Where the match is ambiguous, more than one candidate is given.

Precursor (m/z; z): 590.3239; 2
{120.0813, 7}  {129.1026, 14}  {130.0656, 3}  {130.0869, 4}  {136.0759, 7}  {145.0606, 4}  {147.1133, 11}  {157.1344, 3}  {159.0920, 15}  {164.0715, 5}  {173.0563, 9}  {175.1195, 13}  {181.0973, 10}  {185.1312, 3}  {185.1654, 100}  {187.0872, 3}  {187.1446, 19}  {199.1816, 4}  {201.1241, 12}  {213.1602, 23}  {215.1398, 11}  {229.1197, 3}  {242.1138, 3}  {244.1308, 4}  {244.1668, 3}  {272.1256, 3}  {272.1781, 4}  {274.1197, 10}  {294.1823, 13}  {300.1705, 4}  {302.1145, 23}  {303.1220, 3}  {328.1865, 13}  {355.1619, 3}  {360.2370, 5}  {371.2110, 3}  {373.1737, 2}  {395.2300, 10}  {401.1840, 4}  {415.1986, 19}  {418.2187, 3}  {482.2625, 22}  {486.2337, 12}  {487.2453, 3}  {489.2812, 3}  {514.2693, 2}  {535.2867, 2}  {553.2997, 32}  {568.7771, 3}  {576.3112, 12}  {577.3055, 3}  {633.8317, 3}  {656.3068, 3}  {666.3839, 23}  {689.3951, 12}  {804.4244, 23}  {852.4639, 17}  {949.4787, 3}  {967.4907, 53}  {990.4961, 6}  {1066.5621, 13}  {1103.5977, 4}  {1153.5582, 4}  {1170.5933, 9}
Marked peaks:
120.0813: imm(F)
129.1026: y_1-H2O
130.0869: y_1-NH3
147.1133: y_1
159.0920: imm(W)
185.1654: a_2
213.1602: b_2
272.1781: internal-WL-CO
274.1197: internal-DW-CO
294.1823: y_2
300.1705: internal-WL
302.1145: internal-DW
328.1865: b_3
371.2110: internal-WLA
395.2300: y_3
401.1840: internal-VDW
415.1986: internal-DWL
418.2187: y_7-NH3++
482.2625: y_4
486.2337: internal-DWLA
514.2693: b_4
535.2867: y_5-H2O
553.2997: y_5
666.3839: y_6
852.4639: y_7
949.4787: y_8-H2O
967.4907: y_8
1066.5621: y_9
Possible identities: {"IVDWLASTFK": "99%"}
Molecular formula: C57H86N12O15; Error: -0.3 ppm; Intensity explained: 67%; Bonds covered: 9 of 9; Measured neutral mass: 1178.633 Da; Residues whose order the peaks leave open: none

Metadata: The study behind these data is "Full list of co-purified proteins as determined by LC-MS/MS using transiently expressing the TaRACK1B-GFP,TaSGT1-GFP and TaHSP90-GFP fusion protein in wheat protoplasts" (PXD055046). Organism(s): Triticum aestivum. Experimental condition: material: protoplasts; genotype: transient expression of TaSGT1-GFP; treatment: bait TaSGT1-GFP; time: 16 h after transfection; extract: immunoprecipitation eluate. The digest was prepared with trypsin. Fragmentation: HCD.